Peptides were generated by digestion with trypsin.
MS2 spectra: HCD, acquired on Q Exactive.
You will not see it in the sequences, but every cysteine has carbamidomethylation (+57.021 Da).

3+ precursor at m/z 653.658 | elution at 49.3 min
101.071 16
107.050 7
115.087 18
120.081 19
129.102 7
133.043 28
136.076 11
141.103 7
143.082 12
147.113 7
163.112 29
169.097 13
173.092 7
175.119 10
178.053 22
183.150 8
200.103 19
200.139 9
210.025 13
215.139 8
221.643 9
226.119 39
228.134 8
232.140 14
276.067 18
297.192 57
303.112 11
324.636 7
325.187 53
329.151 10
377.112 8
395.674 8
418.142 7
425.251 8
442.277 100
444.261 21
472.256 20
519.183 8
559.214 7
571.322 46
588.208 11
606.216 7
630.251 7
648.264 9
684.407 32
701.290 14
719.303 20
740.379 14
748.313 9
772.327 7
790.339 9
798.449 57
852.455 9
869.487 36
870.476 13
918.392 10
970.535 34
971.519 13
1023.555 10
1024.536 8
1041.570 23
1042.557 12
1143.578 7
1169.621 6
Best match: AACDTSLAQATANLEPIGR (near certain)
Molecular formula: C80H135N25O30S
Monoisotopic mass: 1957.9527 Da
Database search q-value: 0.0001
Neutral mass: 1957.952 Da
Annotation:
* 101.07 = Imm-Q
* 115.09 = a2
* 133.04 = Imm-C(cam)
* 143.08 = b2
* 173.09 = int. AT
* 175.12 = y1
* 200.10 = int. AQ
* 200.14 = int. NL-CO
* 221.64 = y4 2+
* 228.13 = int. NL
* 232.14 = y2
* 276.07 = int. CD
* 303.11 = b3
* 377.11 = int. CDT
* 418.14 = b4
* 425.25 = y4-NH3
* 442.28 = y4
* 519.18 = b5
* 571.32 = y5
* 588.21 = b6-H2O
* 606.22 = b6
* 684.41 = y6
* 701.29 = b7-H2O
* 719.30 = b7
* 772.33 = b8-H2O
* 790.34 = b8
* 798.45 = y7
* 852.46 = y8-NH3
* 869.49 = y8
* 918.39 = b9
* 970.54 = y9
* 1023.56 = y10-H2O
* 1024.54 = y10-NH3
* 1041.57 = y10
* 1169.62 = y11